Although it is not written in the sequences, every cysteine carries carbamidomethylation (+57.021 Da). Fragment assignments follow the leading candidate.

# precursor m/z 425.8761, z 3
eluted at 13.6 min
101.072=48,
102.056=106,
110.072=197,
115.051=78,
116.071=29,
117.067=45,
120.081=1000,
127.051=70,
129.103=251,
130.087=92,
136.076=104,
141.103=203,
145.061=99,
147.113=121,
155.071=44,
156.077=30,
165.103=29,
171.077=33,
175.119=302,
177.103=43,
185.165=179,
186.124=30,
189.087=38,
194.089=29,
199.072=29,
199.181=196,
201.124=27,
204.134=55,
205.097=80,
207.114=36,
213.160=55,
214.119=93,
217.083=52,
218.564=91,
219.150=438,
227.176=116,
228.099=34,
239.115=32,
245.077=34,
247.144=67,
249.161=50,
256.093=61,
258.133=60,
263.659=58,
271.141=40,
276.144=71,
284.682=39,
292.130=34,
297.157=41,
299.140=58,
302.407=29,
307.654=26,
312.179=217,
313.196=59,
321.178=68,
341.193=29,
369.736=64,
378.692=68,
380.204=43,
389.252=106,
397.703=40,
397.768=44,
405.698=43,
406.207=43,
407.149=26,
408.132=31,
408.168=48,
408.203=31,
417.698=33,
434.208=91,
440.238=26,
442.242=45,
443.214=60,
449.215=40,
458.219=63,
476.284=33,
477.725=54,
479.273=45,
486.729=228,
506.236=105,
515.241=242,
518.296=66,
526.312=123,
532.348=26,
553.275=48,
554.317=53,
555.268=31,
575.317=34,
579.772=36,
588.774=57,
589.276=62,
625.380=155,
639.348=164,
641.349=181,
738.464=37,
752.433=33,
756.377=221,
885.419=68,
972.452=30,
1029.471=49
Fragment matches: {"y(1) +R": 175.119, "y(2) +H": 312.179, "y(3) +K[GG]": 554.317, "y(4) +S": 641.349, "y(4)++": 321.178, "y(5) +D": 756.377, "y(5)++": 378.692, "y(6) +E": 885.419, "y(6)++": 443.214, "y(7) +S": 972.452, "y(7)++": 486.729, "y(8) +G": 1029.471, "y(8)++": 515.241, "y(9)++ +F": 588.774, "b(2) +VF": 247.144, "y(6)-H2O++": 434.208, "y(7)-H2O++": 477.725, "y(8)-H2O++": 506.236, "y(9)-H2O++": 579.772, "a(2)": 219.150, "int(GS-CO)": 117.067, "int(GS-H2O)": 127.051, "int(GS)": 145.061, "int(FG-CO)": 177.103, "int(SE-CO)": 189.087, "int(SE-H2O)": 199.072, "int(FG)": 205.097, "int(SE)": 217.083, "int(ED)": 245.077, "int(FGS)": 292.130, "int(K[GG]H)": 380.204, "immonium E": 102.056, "immonium H": 110.072, "immonium F": 120.081, "y(9)++ 13C": 589.276}
Leading candidate: VFGSEDSK[GG]HR 0.99
PTMs: a diglycine remnant of ubiquitin on K8
Elemental formula: C53H82N18O19
Theoretical neutral mass: 1274.6004 Da
Matched intensity: 52%
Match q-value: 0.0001
Protein: Adhesion G-protein coupled receptor D1 (ADGRD1, Q6QNK2)
Location: 664-673
Taxon: Homo sapiens
Neutral mass: 1274.606 Da

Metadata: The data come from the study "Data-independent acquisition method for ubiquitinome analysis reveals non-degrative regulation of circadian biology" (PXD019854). Source organism: Homo sapiens. Lysis in SDC buffer, reduction/alkylation, trypsin/LysC digestion; basic reversed-phase fractionation into 96 fractions concatenated into pools; K-ε-GG antibody diGly enrichment; nanoLC (50 cm C18) on Q Exactive HF-X, DDA Top12 HCD for library. Digestion: trypsin. Which fragmentation method? HCD.